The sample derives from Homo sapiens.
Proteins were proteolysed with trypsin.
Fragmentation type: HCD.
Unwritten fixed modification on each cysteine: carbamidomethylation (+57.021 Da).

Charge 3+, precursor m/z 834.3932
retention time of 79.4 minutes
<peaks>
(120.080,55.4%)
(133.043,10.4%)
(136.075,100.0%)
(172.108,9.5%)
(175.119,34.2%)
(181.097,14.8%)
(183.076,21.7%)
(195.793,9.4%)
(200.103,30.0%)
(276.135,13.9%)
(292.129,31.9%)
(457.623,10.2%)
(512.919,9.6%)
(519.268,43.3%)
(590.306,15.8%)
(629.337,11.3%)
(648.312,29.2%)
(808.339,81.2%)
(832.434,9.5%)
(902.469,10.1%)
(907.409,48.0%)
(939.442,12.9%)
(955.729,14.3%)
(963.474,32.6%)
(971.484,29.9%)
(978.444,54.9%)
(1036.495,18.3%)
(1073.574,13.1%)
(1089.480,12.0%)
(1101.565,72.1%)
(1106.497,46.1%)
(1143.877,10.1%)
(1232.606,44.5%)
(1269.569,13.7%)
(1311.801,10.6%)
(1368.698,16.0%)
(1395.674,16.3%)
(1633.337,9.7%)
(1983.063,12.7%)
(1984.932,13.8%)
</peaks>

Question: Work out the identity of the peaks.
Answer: y1+ at 175.119; y4+ at 519.268; y5+ at 648.312; y6+ at 808.339; y7+ at 907.409; y8+ at 978.444; y9+ at 1106.497; y10+ at 1269.569; b2+ at 200.103; b5+ at 590.306; b10+ at 1101.565; b11+ at 1232.606; b12+ at 1395.674; y9-NH3+ at 1089.480; b2-NH3+ at 183.076; a2+ at 172.108; a10+ at 1073.574; int YQ at 292.129; immonium F at 120.080; immonium C(cam) at 133.043; immonium Y at 136.075

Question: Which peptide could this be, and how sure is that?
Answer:
1. AQSFRPLTAEMYQAVCEGTWR (0.99)

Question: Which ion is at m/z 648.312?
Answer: The signal at m/z 648.312 is annotated y5+: the last 5 residues (EGTWR), charge 1+.

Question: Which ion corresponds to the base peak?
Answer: The identity of the m/z 136.075 peak is immonium Y: the immonium ion of tyrosine.

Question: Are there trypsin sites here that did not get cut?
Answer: Missed sites: 0.